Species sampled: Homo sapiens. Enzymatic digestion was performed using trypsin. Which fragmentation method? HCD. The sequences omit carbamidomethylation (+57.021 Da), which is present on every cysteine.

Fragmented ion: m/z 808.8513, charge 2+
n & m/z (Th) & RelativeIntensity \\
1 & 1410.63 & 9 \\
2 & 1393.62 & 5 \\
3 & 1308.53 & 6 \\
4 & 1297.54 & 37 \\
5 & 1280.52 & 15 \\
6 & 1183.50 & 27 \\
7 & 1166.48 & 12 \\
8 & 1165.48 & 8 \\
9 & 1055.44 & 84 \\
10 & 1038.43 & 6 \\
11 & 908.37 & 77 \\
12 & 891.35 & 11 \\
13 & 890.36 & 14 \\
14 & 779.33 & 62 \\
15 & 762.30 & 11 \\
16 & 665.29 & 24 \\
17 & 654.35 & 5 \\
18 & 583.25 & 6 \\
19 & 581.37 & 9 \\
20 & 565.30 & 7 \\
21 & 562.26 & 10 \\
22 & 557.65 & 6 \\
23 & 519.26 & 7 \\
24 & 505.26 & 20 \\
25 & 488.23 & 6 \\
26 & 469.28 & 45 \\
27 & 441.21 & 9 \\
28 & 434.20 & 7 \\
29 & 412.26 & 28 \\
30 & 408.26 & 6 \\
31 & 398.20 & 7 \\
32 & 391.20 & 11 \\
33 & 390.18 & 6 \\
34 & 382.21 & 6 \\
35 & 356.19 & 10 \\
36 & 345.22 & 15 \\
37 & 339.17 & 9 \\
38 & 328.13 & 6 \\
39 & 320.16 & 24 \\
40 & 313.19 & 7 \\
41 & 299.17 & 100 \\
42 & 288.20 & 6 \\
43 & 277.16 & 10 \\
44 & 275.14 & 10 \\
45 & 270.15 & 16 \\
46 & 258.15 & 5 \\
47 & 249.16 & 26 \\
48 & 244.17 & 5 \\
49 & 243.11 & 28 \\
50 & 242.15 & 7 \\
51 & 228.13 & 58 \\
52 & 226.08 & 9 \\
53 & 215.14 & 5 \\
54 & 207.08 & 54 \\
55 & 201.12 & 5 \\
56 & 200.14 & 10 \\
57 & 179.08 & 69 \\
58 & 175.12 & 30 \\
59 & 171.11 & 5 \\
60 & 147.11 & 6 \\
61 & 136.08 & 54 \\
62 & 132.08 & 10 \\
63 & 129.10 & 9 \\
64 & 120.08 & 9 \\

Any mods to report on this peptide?
Yes, this peptide has carbamylation on the N-terminus.

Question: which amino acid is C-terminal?
Arginine [R].

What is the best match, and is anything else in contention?
#1 [Carbamyl]-YLNQFENCCGLR	99%

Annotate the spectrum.
y8	1055.44
y7	908.37
a1	179.08
y6	779.33
internal LN	228.13
Y immonium	136.08
b1	207.08
y10	1297.54
y1	175.12
internal NQ	243.11
y9	1183.50
y5	665.29
b2	320.16
y4	505.26
y3	345.22
y10-NH3	1280.52
y7-H2O	890.36
y9-NH3	1166.48
y7-NH3	891.35
y6-NH3	762.30
b4	562.26
internal LN-CO	200.14
internal LNQ	356.19
F immonium	120.08
y11	1410.63
y9-H2O	1165.48
b3	434.20
y9-H2O^2	583.25
y4-NH3	488.23
y2	288.20
internal NQF	390.18
internal GL	171.11

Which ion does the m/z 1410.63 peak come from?
m/z 1410.63 is identified as y11, representing the last 11 residues (LNQFENCCGLR), charge 1+.

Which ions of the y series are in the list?
y1, y2, y3, y4, y5, y6, y7, y8, y9, y10 and y11.

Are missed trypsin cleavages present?
Missed sites: 0.

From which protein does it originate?
Inhibitor of nuclear factor kappa-B kinase subunit beta (IKBKB, O14920), residues 107 to 118.